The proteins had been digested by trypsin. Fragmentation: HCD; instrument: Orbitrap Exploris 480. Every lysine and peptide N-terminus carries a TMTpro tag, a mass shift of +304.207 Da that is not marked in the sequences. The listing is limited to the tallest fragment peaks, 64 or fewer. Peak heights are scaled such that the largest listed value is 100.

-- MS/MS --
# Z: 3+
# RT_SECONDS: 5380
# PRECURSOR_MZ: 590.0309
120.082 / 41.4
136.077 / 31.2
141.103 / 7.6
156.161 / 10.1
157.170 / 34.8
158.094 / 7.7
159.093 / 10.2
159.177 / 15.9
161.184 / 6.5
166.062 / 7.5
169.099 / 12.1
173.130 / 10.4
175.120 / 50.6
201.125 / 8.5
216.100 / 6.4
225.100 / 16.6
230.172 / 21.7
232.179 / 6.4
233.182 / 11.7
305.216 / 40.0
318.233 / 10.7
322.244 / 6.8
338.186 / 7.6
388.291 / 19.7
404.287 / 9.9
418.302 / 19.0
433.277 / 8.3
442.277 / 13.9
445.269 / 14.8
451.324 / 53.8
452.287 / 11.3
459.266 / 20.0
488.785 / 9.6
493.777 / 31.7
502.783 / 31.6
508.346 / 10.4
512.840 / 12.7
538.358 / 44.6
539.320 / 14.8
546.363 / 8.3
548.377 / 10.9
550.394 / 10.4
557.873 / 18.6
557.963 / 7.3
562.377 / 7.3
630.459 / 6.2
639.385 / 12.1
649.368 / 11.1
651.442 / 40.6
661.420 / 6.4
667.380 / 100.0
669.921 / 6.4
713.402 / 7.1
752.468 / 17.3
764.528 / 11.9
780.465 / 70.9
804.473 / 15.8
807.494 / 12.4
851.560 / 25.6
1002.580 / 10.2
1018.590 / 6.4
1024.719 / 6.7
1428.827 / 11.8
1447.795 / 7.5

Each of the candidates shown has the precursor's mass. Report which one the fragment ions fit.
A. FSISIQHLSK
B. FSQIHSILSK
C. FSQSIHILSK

(B)

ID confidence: 99%
Ions assigned:
mz,ion
120.082,immonium F
173.130,internal-SI-CO
201.125,internal-SI
216.100,internal-SQ
225.100,internal-HS
305.216,whole tag
338.186,internal-IHS
451.324,y1
452.287,b1
459.266,b5 2+
493.777,b6-H2O 2+
502.783,b6 2+
538.358,y2
539.320,b2
639.385,a3
649.368,b3-H2O
651.442,y3
667.380,b3
752.468,a4
764.528,y4
780.465,b4
851.560,y5